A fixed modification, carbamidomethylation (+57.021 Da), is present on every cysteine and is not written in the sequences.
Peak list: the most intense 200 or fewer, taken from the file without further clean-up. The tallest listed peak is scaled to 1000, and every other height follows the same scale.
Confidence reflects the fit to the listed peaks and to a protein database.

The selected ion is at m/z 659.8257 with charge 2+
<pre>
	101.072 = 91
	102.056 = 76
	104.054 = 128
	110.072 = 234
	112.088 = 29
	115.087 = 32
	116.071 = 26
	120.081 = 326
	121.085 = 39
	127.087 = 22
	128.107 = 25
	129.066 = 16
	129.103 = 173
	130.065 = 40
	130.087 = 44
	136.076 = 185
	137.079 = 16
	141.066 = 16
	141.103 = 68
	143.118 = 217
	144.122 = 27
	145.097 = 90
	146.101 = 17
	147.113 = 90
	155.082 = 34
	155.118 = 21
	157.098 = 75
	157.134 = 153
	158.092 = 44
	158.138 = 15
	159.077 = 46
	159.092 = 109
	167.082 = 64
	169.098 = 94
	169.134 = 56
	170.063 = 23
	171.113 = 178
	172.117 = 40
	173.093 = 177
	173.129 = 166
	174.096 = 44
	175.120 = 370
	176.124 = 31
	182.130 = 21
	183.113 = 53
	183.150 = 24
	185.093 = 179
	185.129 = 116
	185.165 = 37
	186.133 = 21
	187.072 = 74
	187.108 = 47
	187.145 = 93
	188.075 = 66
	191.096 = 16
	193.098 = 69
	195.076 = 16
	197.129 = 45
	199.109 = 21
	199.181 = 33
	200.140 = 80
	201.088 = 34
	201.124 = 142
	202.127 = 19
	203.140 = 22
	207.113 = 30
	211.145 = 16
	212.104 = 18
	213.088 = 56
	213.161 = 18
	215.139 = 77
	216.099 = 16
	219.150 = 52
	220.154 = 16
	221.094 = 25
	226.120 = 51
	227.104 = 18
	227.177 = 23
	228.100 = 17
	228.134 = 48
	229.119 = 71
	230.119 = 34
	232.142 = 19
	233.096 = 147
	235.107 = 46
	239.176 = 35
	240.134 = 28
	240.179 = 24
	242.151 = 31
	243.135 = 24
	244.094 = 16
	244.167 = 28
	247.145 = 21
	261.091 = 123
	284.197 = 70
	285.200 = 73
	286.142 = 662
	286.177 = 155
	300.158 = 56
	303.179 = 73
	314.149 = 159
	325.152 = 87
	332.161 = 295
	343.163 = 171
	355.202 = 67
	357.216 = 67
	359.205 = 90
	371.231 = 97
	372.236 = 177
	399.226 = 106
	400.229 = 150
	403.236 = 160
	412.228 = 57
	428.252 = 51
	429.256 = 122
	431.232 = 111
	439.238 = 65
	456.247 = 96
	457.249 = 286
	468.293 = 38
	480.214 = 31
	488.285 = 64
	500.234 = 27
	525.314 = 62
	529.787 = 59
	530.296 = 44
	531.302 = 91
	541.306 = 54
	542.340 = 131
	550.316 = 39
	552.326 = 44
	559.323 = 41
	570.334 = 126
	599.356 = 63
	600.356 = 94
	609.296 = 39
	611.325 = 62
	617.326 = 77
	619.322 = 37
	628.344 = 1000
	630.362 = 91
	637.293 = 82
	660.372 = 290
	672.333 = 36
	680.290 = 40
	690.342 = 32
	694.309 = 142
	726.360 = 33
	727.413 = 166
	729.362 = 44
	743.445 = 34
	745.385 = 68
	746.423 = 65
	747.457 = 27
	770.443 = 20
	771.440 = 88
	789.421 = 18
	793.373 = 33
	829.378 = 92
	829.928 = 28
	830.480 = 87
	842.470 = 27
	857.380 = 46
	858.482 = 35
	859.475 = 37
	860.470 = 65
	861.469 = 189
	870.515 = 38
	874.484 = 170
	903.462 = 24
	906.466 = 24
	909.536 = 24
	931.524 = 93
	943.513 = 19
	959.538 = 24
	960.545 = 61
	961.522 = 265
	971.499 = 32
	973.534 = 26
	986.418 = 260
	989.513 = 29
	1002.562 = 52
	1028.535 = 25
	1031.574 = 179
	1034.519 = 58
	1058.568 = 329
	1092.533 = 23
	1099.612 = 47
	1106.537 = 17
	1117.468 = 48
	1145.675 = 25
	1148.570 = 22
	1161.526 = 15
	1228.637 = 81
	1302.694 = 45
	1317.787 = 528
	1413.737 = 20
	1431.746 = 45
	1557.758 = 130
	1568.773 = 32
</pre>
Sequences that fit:
  MEPSFVPGAIDR 0.99
Elemental formula: C58H91N15O18S
Monoisotopic mass: 1317.6387 Da
Error: -1.4 ppm
Share of listed intensity explained: 26%
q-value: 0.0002
From protein: L-cysteine desulfhydrase Cds1 (sbnA5, A0ABY3ZB60)
Observed mass: 1317.637 Da
Stretches of unproven order: M1-E2, P7-A9, I10-D11
Ions assigned:
m/z 102.056: E immonium
m/z 104.054: M immonium
m/z 112.088: R-NH3 immonium
m/z 120.081: F immonium
m/z 121.085: F immonium isotope
m/z 158.092: y1-NH3
m/z 175.120: y1
m/z 176.124: y1 isotope
m/z 226.120: int PGA
m/z 233.096: a2
m/z 242.151: int GAI
m/z 261.091: b2
m/z 300.158: int AID
m/z 314.149: int PSF-H2O
m/z 332.161: int PSF
m/z 355.202: y7-H2O²⁺
m/z 403.236: y3
m/z 431.232: int PSFV
m/z 529.787: y10²⁺
m/z 628.344: y6
m/z 727.413: y7
m/z 874.484: y8
m/z 961.522: y9
m/z 1058.568: y10

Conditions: In terms of species, the sample is from Streptomyces rimosus subsp. rimosus. Proteins were digested with trypsin. The data come from Q Exactive HF. Fragments with a clear isotope pattern were recalculated as singly charged ions.